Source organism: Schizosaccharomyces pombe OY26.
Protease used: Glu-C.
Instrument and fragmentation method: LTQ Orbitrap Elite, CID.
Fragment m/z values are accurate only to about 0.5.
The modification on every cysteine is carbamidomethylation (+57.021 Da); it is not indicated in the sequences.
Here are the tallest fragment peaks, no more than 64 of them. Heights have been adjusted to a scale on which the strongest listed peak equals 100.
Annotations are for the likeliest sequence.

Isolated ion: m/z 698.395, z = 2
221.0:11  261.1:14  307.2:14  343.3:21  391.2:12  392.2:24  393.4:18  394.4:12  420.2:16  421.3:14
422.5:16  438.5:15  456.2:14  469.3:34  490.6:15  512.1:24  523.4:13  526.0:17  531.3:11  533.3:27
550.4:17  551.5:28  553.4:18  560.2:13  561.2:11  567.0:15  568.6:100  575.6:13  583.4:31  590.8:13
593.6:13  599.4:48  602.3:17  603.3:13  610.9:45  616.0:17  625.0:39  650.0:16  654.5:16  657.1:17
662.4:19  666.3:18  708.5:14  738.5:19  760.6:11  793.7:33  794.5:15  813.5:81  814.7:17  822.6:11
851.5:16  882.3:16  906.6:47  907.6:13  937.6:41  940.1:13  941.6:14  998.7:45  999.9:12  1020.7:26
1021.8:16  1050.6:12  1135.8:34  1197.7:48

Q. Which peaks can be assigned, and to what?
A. y2 +LE (261.1), y7 (813.5), y8 +K (941.6), y9 +G (998.7), y11 +AQ (1197.7), y11^2+ (599.4), b6 (583.4), b8 +PL (793.7), b9 +L (906.6), b10 +N (1020.7), b11 +D (1135.8), b11^2+ (568.6), b12^2+ +L (625.0), b7-H2O (662.4), b8 13C (794.5), b9 13C (907.6), y9 13C (999.9), b10 13C (1021.8)

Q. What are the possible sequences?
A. VVAQGKPLLNDLE - 99%

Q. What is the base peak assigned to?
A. mz=568.6; ion=b11^2+; description=the first 11 residues (VVAQGKPLLND), charge 2+

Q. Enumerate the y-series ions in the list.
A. y2, y7, y8, y9 and y11.

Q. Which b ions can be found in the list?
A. b6, b8, b9, b10, b11 and b12.

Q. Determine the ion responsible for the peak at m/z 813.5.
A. The signal at m/z 813.5 is annotated y7: the last 7 residues (PLLNDLE), charge 1+.